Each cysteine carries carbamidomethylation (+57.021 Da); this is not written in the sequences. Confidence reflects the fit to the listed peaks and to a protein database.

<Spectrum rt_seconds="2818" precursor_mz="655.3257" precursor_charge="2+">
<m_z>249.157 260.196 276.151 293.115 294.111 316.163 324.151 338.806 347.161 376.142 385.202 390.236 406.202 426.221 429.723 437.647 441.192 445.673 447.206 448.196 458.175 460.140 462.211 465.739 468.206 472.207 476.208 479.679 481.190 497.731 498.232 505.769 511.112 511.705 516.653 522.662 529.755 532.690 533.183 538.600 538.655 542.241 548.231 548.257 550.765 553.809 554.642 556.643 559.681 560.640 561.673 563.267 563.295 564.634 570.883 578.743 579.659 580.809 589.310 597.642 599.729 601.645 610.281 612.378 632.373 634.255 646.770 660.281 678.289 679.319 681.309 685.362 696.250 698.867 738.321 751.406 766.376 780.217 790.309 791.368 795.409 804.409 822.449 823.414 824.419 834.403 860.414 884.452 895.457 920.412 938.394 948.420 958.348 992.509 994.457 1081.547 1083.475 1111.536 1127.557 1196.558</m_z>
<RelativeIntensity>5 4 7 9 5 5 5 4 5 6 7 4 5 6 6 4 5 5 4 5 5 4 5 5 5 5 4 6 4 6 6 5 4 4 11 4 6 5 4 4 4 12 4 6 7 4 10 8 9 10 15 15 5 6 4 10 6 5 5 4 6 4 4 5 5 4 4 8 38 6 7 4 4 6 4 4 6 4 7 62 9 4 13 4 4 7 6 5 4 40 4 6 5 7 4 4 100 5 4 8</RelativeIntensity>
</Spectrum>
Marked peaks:
276.151,y2
390.236,b3
462.211,y4
542.241,y9 2+
563.267,y5
660.281,y6-H2O
678.289,y6
791.368,y7
920.412,y8
1083.475,y9
1196.558,y10
Suggested sequence: LLYEIDTGEEK
How sure: 99%
Modified residues: none
Molecular formula: C58H92N12O22
Calculated mass: 1308.6449 Da
Error: -6.2 ppm
Intensity explained: 38%
Protein match: Heat shock 70 kDa protein 14 (HSPA14, Q2YDD0)
Location: 98-108
Observed mass: 1308.637 Da

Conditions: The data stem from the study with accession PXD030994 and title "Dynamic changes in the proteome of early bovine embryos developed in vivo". Taxonomy: Bos taurus. Sample conditions: strain: Holstein (donor dams); material: pooled embryos; setting: developed in vivo; time: blastocyst. The proteins underwent trypsin digestion. Acquisition instrument: timsTOF Pro.